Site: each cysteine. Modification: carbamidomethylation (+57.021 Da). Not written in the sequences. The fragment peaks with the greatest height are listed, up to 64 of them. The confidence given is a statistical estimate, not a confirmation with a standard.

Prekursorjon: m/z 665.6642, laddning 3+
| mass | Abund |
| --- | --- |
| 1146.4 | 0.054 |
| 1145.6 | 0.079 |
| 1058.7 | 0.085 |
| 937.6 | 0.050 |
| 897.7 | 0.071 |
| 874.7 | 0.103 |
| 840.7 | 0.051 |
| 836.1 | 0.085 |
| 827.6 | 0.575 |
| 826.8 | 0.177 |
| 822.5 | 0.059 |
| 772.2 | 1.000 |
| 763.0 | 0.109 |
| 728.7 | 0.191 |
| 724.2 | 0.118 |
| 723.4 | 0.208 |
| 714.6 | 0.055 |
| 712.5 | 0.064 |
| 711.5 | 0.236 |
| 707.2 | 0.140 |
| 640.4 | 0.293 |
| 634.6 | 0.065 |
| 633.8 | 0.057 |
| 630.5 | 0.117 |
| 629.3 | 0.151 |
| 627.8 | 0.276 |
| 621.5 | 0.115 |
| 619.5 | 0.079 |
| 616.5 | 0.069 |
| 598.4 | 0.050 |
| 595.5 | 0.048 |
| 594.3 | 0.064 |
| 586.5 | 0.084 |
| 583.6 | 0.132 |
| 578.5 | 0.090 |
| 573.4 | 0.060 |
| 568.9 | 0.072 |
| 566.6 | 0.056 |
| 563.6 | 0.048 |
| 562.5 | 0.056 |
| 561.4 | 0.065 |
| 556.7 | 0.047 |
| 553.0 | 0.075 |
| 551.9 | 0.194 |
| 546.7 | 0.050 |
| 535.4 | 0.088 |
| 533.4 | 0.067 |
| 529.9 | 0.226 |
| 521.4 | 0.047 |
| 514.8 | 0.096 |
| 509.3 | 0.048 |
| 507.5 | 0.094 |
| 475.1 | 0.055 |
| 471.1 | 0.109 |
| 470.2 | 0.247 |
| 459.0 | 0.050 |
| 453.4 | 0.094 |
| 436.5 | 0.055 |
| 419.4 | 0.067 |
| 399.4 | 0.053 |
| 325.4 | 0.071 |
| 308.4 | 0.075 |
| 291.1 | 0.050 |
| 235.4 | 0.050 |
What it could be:
#1 NPIQPHYSPSYAGIAHSR [secure, 99%]
Mods: none
Formula: C89H131N27O26
Explained intensity: 50%
Bond coverage: 12 of 17
From protein: Tequila, isoform G (teq, Q9VSU2)
Residues: 1871-1888
Observed mass: 1993.971 Da
Assignments:
y3+ 399.4
y4+ 470.2
y5+ 583.6
y6+ 640.4
y7+ 711.5
y8+ 874.7
y10+ 1058.7
y10++ 529.9
y11+ 1145.6
y11++ 573.4
y13++ 723.4
y14++ 772.2
y15++ 836.1
y17+++ 627.8
b3+ 325.4
b4+ 453.4
b8+ 937.6
b10++ 561.4
b13++ 707.2
b3-NH3+ 308.4
b5-NH3+ 533.4
y7+ isotope 712.5
y11+ isotope 1146.4

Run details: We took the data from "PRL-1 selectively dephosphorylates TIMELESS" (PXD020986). This sample is of Drosophila melanogaster origin. Sample conditions: strain: S2; material: cells, immunoprecipitated gel band. Cleavage enzyme: trypsin. The spectra come from LTQ Orbitrap Elite, and fragmentation was by CID. The fragment scans are low resolution (about ±0.5 m/z).